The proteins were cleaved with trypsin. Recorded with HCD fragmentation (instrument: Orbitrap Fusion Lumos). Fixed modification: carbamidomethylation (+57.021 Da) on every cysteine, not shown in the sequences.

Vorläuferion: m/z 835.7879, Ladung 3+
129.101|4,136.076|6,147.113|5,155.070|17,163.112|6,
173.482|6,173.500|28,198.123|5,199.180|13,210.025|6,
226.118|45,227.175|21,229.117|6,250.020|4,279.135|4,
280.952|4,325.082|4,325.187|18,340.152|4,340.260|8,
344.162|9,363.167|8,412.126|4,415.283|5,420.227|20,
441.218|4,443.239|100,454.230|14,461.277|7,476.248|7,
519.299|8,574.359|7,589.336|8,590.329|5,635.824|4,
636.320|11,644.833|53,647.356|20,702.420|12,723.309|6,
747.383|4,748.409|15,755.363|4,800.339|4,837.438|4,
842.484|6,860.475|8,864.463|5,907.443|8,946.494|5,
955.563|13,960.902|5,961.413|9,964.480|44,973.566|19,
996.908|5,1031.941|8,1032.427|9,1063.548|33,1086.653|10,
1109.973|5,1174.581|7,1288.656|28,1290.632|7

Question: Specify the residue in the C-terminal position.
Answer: Lysine (K).

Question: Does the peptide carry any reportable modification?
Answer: Nope.

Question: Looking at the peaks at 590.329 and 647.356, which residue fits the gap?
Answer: A residue mass of 57.021, that of glycine (G), matches the observed gap of 57.027.

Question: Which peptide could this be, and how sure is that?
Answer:
1. LIIYAQLTGLMPQVESTGAVCLK - high, 99%

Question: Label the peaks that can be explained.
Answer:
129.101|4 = y1-H2O,136.076|6 = imm. Y,147.113|5 = y1,155.070|17 = ?,163.112|6 = ?,
173.482|6 = ?,173.500|28 = ?,198.123|5 = internal PQ-CO,199.180|13 = a2,210.025|6 = ?,
226.118|45 = internal PQ,227.175|21 = b2,229.117|6 = internal VE,250.020|4 = ?,279.135|4 = ?,
280.952|4 = ?,325.082|4 = ?,325.187|18 = internal PQV,340.152|4 = ?,340.260|8 = b3,
344.162|9 = ?,363.167|8 = internal YAQ,412.126|4 = ?,415.283|5 = ?,420.227|20 = y3,
441.218|4 = ?,443.239|100 = ?,454.230|14 = internal PQVE,461.277|7 = internal IIYA,476.248|7 = internal IYAQ,
519.299|8 = y4,574.359|7 = b5,589.336|8 = ?,590.329|5 = y5,635.824|4 = y12-H2O(2+),
636.320|11 = y12-NH3(2+),644.833|53 = y12(2+),647.356|20 = y6,702.420|12 = b6,723.309|6 = ?,
747.383|4 = ?,748.409|15 = y7,755.363|4 = ?,800.339|4 = ?,837.438|4 = ?,
842.484|6 = ?,860.475|8 = ?,864.463|5 = ?,907.443|8 = ?,946.494|5 = ?,
955.563|13 = b9-H2O,960.902|5 = ?,961.413|9 = ?,964.480|44 = y9,973.566|19 = b9,
996.908|5 = ?,1031.941|8 = ?,1032.427|9 = ?,1063.548|33 = y10,1086.653|10 = b10,
1109.973|5 = ?,1174.581|7 = y11-NH3,1288.656|28 = y12,1290.632|7 = ?

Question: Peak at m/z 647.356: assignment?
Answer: At m/z 647.356 the ion is y6, which denotes the last 6 residues (GAVCLK), charge 1+.